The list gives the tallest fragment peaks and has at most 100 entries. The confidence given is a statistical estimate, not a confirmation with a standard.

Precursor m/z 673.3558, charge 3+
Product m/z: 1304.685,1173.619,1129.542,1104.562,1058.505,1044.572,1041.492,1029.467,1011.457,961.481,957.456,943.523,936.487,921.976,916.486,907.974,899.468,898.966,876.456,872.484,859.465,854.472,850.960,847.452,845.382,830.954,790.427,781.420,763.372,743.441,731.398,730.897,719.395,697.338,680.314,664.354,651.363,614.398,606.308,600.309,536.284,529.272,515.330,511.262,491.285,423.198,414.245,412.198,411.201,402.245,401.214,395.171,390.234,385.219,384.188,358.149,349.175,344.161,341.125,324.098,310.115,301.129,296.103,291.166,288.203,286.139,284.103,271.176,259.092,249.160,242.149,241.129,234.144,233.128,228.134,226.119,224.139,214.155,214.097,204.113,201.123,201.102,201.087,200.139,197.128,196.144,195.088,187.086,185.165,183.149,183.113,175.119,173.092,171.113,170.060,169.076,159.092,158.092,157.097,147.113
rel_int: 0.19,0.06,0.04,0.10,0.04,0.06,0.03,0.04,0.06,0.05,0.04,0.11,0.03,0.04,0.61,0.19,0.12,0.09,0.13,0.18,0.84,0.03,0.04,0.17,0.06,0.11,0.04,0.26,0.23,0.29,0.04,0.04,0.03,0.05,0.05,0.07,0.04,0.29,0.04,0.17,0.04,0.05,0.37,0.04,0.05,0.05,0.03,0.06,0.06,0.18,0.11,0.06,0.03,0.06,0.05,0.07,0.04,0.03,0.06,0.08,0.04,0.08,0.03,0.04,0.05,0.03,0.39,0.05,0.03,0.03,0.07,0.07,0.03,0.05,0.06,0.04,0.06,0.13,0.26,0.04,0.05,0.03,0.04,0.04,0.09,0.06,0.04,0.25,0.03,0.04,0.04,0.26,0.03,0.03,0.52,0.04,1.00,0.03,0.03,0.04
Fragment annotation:
- GV internal, 157.097
- y1-NH3, 158.092
- immonium W, 159.092
- TA internal, 173.092
- y1, 175.119
- VT-H2O internal, 183.113
- IN-CO internal, 200.139
- AE internal, 201.087
- VT internal, 201.123
- IN internal, 228.134
- EE internal, 259.092
- y2-NH3, 271.176
- b2-NH3, 284.103
- y2, 288.203
- b2, 301.129
- b3-NH3, 341.125
- b6-NH3++, 349.175
- b3, 358.149
- y3-NH3, 385.219
- y3, 402.245
- GVTR internal, 414.245
- y4, 515.330
- y5, 614.398
- b6-NH3, 697.338
- y12++, 730.897
- y12++ M+1, 731.398
- y6, 743.441
- y13++, 781.420
- y14++, 830.954
- y7-H2O, 854.472
- y15++, 859.465
- y7, 872.484
- y16-NH3++, 907.974
- y16++, 916.486
- y8, 943.523
- b8-NH3, 957.456
- y9, 1044.572
- b9-NH3, 1058.505
- b10-NH3, 1129.542
- y11, 1304.685
Possible peptides:
  WNGVTRPYTAEEVINLR (0.99)
PTMs: none
Chemical formula: C90H140N26O27
Calculated mass: 2017.0381 Da
Precursor mass error: +3.7 ppm
Bond coverage: 15 of 16
Order not shown by the fragments: P7-Y8

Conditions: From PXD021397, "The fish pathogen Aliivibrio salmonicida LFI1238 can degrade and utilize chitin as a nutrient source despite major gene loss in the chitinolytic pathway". Sample source (organism): Aliivibrio salmonicida LFI1238. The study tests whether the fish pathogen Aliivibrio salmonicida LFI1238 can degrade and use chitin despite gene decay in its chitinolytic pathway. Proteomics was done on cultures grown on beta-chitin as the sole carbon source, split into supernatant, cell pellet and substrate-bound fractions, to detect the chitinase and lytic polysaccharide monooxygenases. Sample details: strain: LFI1238; medium: minimal medium with 1% beta-chitin as sole carbon source; time: mid-exponential phase. The digesting enzyme was trypsin. Instrument = Q Exactive; fragmentation = HCD.